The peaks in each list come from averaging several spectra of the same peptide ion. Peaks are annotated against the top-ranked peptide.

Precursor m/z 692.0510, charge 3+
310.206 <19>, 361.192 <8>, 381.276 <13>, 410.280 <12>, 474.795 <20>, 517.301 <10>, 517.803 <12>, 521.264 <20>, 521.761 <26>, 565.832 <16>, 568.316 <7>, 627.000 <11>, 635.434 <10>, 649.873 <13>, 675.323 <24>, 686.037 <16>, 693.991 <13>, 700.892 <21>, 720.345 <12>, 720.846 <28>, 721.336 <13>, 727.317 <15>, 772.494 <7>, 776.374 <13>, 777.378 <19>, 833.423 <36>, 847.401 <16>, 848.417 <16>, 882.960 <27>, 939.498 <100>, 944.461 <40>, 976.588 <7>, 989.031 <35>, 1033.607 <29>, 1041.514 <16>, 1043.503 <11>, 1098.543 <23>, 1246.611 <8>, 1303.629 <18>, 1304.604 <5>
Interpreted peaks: 939.50 y16++, 944.46 y7+, 833.42 y14++, 989.03 y17++, 1033.61 b10+, 882.96 y15++, 521.76 y8++ iso1, 675.32 y4+, 1098.54 y9+, 521.26 y8++, 310.21 b3+, 847.40 y6+, 1041.51 y8+, 848.42 y6+ iso1, 565.83 b11++, 686.04 precursor-H2O+++, 649.87 b13++, 776.37 y5+, 720.35 y12++, 517.80 b10++ iso1, 635.43 b6+, 517.30 b10++, 361.19 y2+, 772.49 b7+, 976.59 b9+
Top hit: PVLVLLHGFGPPATWQWR
Assignment confidence: firm
Modified residues: none
Formula: C102H148N26O21
Calculated mass: 2073.1312 Da

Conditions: The biological material was derived from Zea mays. Fragmentation by CID.